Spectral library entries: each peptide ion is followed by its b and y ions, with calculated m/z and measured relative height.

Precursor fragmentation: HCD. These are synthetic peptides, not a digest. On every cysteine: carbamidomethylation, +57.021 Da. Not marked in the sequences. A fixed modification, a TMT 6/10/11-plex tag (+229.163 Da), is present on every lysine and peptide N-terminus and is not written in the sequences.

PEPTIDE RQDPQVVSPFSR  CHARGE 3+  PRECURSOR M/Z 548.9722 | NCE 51
315.182   100.00 b3++;
386.271   34.01 b1;
193.639   32.01 b1++;
175.119   31.01 y1;
629.357   22.00 b3;
427.738   17.00 b5++;
257.669   15.00 b2++;
506.272   12.00 y4;
593.304   10.00 y5;
262.151   8.00 y2;
692.373   7.00 y6;
409.219   5.00 y3;
514.330   5.00 b2;
363.708   4.00 b4++;
854.468   4.00 b5;
1016.552   4.00 y9;
477.272   3.00 b6++;
791.441   3.00 y7;
726.410   2.00 b4;
253.640   1.00 y4++;
526.806   1.00 b7++;
570.322   1.00 b8++;
919.500   1.00 y8

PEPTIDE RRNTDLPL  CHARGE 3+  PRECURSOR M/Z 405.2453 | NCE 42
436.749   100.00 b5++;
229.155   26.00 y2;
379.235   17.00 b4++;
414.732   10.00 y7++;
271.690   5.00 b2++;
328.711   4.00 b3++;
386.271   3.00 b1

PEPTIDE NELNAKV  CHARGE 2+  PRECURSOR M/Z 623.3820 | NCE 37
473.256   100.00 b2;
564.843   68.99 b6++;
586.340   58.01 b3;
344.213   50.00 b1;
700.383   48.00 b4;
475.344   47.00 y2;
660.424   47.00 y4;
773.508   47.00 y5;
771.420   37.01 b5;
546.381   33.01 y3;
902.551   25.00 y6

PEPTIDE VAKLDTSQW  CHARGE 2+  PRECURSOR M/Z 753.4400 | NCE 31
493.326   100.00 b5++;
651.395   52.00 b8++;
587.366   23.00 b7++;
543.850   16.00 b6++;
1177.641   16.00 y8;
329.239   15.00 b1;
435.812   8.00 b4++;
985.645   8.00 b5;
1173.724   7.00 b7;
400.276   5.00 b2;
757.534   5.00 b3;
1086.692   5.00 b6;
1106.604   4.00 y7;
205.097   3.00 y1;
870.618   3.00 b4;
333.156   2.00 y2

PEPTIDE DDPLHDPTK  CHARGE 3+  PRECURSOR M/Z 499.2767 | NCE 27
461.727   100.00 b6++;
574.376   93.99 y3;
460.224   62.99 b2;
670.361   37.99 b4;
404.214   27.00 b5++;
518.803   27.00 y7++;
413.735   22.00 y5++;
689.403   20.00 y4;
287.692   13.00 y3++;
376.276   9.00 y1;
477.323   7.00 y2;
345.197   5.00 b1;
557.277   5.00 b3;
922.447   3.00 b6;
807.420   1.00 b5;
826.462   1.00 y5

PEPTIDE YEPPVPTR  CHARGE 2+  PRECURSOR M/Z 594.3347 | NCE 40
522.276   100.00 b2;
666.393   85.01 y6;
175.119   68.02 y1;
393.234   42.99 b1;
619.329   37.01 b3;
373.219   27.00 y3;
569.341   13.00 y5;
815.450   9.00 b5;
1013.551   5.00 b7;
472.288   4.00 y4;
716.382   4.00 b4;
795.436   3.00 y7;
276.167   2.00 y2;
333.700   1.00 y6++

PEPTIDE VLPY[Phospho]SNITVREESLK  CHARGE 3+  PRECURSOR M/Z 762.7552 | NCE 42
329.239   100.00 b1;
442.323   73.00 b2;
376.276   31.01 y1;
576.392   14.00 y3;
922.971   14.00 y13++;
834.477   11.00 y5;
705.434   10.00 y4;
489.360   9.00 y2;
983.480   9.00 b6;
595.851   7.00 y8++;
979.513   7.00 y14++;
782.405   6.00 b4;
545.327   5.00 y7++;
495.793   4.00 y6++;
652.393   4.00 y9++;
709.414   4.00 y10++;
752.930   4.00 y11++;
869.437   2.00 b5;
990.578   2.00 y6;
1190.694   2.00 y8;
539.375   1.00 b3

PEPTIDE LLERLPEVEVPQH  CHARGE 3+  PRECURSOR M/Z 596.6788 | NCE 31
704.424   100.00 b10++;
156.077   91.02 y1;
654.890   89.99 b9++;
816.980   70.02 b12++;
381.188   24.00 y3;
752.950   16.00 b11++;
540.834   10.00 b7++;
590.369   9.00 b8++;
371.245   6.00 b4++;
1407.841   4.00 b10;
343.254   3.00 b1;
480.257   3.00 y4;
1308.772   3.00 b9;
284.135   2.00 y2;
456.338   2.00 b2;
467.735   2.00 y8++;
585.381   2.00 b3;
708.367   2.00 y6;
427.787   1.00 b5++;
854.566   1.00 b5

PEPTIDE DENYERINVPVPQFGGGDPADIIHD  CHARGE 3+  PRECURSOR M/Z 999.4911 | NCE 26
780.389   100.00 y7;
1109.042   98.00 b18++;
271.104   85.01 y2;
779.907   79.00 b11++;
1250.601   37.99 b21++;
1363.685   37.01 b23++;
681.846   25.00 b9++;
1307.143   24.00 b22++;
384.188   22.00 y3;
965.997   16.00 b14++;
994.507   15.00 b15++;
892.462   14.00 b13++;
497.272   13.00 y4;
719.833   12.00 y14++;
1438.660   10.00 y14;
1558.806   7.00 b11;
1362.685   6.00 b9;
1051.529   5.00 b17++;
1066.480   5.00 y11;
345.197   4.00 b1;
474.240   4.00 b2;
632.312   4.00 b8++;
1213.548   4.00 y12;
612.299   3.00 y5;
730.373   3.00 b10++;
880.389   3.00 b5;
1023.018   3.00 b16++;
1193.087   3.00 b20++;
1634.781   2.00 y16